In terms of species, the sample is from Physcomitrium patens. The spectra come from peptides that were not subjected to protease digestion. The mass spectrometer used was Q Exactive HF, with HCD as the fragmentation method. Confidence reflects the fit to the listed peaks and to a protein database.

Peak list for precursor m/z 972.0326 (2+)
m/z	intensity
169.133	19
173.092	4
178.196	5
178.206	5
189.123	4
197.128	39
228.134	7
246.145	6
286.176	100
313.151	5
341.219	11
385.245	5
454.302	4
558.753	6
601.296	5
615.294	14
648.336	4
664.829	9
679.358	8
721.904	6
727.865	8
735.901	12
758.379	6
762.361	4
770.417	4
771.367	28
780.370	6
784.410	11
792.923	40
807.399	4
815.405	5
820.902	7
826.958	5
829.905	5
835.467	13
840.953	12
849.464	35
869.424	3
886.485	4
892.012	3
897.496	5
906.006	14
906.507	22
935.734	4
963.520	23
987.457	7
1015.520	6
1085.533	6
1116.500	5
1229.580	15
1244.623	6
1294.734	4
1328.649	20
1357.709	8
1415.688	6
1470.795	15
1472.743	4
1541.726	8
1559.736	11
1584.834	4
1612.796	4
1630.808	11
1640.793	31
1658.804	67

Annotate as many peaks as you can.
y2 +IN at 246.15, b2 +TA at 173.09, b7 at 758.38, b9 +KE at 1015.52, b11 +TQ at 1244.62, b12 +L at 1357.71, b12^2 at 679.36, b13 +I at 1470.80, b13^2 at 735.90, b14 +N at 1584.83, b14^2 at 792.92, b15^2 +I at 849.46, b16^2 +I at 906.01, y2-H2O at 228.13, y3-H2O at 341.22, b14-NH3^2 at 784.41, b15-NH3^2 at 840.95, b16-NH3^2 at 897.50, precursor-NH3^2 at 963.52, internal LINI at 454.30, b16^2 M+1 at 906.51

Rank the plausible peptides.
  TASDNLRKETQLINIIN - very high

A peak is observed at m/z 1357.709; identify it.
m/z: 1357.709 | Ion: b12 | Description: the first 12 residues (TASDNLRKETQL), charge 1+

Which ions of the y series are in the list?
y2.

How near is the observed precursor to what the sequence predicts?
The mass error is +1.2 ppm, as the calculated m/z is 972.0315.